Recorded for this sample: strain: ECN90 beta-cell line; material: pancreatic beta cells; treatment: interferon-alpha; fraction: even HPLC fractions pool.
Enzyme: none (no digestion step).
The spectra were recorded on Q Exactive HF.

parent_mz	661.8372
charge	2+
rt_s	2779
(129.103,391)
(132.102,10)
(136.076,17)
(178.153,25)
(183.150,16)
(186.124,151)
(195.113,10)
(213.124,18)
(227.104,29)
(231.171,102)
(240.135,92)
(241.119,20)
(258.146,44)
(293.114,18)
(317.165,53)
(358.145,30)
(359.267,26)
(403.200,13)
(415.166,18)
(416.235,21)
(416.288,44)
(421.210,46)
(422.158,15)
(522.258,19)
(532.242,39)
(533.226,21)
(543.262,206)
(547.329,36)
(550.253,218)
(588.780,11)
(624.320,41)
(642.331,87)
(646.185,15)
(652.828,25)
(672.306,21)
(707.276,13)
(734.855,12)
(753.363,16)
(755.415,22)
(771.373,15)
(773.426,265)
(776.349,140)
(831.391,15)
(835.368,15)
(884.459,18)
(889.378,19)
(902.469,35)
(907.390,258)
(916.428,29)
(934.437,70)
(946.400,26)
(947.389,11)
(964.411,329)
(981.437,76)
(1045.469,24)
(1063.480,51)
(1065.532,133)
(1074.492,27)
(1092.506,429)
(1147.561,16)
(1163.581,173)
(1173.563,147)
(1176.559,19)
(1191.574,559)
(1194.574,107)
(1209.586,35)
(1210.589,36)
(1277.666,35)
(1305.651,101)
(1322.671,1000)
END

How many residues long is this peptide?
11 residues long.

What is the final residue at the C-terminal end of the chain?
L/I, leucine or isoleucine.

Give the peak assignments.
  132.102 y1
  136.076 Imm-Y
  186.124 internal GK
  227.104 internal EP
  231.171 y2
  240.135 b2-18
  241.119 b2-17
  258.146 b2
  293.114 internal EY
  317.165 internal MGK
  358.145 internal PEM
  359.267 y3
  403.200 b3-18
  415.166 internal PEMG
  416.235 internal MGKV
  416.288 y4
  421.210 b3
  422.158 internal EYE
  522.258 a4
  532.242 b4-18
  533.226 b4-17
  543.262 internal PEMGK
  547.329 y5
  550.253 b4
  588.780 y10-18^2
  642.331 internal PEMGKV
  652.828 p-18^2
  755.415 y7-18
  773.426 y7
  776.349 b6
  884.459 y8-18
  889.378 b7-18
  902.469 y8
  907.390 b7
  946.400 b8-18
  947.389 b8-17
  964.411 b8
  1065.532 y9
  1074.492 b9-18
  1092.506 b9
  1163.581 a10
  1173.563 b10-18
  1176.559 y10-18
  1191.574 b10
  1194.574 y10
  1322.671 p

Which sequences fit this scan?
1) KEYEPEMGKVI (prob. 99%)